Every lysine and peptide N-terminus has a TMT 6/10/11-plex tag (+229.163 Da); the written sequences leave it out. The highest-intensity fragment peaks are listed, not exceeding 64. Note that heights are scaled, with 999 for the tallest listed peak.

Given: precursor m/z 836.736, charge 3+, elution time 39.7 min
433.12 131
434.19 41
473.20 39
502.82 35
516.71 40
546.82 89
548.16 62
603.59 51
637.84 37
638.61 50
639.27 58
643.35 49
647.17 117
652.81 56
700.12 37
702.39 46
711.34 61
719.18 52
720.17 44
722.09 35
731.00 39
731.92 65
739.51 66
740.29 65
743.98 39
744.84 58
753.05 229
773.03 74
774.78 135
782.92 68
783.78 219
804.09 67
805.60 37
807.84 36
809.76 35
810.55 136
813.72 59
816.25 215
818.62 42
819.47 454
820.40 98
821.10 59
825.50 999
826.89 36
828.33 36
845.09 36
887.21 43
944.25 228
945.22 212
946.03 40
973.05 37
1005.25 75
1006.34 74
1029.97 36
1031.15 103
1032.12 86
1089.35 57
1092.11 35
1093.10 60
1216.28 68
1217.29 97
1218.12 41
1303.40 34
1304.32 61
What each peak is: 433.12 [y2 +GK], 548.16 [y3 +N[Deamidated]], 719.18 [y5 +GN], 647.17 [y11++], 845.09 [b7], 944.25 [b8 +V], 1031.15 [b9 +S], 1216.28 [b11 +GQ], 1303.40 [b12 +S], 753.05 [b14++ +NS], 816.25 [y6-NH3], 434.19 [y2 isotope], 1032.12 [b9 isotope]
Candidate sequences:
  GPSGTDTVSGQSNSGNNGNN[Deamidated]GK (confidence 40%)
  another sequence or form (confidence 60%)

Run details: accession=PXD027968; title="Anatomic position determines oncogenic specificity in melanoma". The origin of the sample is Homo sapiens. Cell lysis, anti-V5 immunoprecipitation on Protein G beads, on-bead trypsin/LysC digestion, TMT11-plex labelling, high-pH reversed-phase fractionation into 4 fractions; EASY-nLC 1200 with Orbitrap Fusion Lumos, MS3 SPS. Experimental condition: strain: WM3918; material: melanoma cells; genotype: CRKL overexpression; extract: anti-V5 immunoprecipitation; multiplexed groups: V5-tagged CRKL bait (6 replicates) and untagged CRKL control (5 replicates). The proteins were cleaved with trypsin. Instrument: Orbitrap Fusion Lumos, CID. MS2 resolution: low (0.5 m/z tolerance).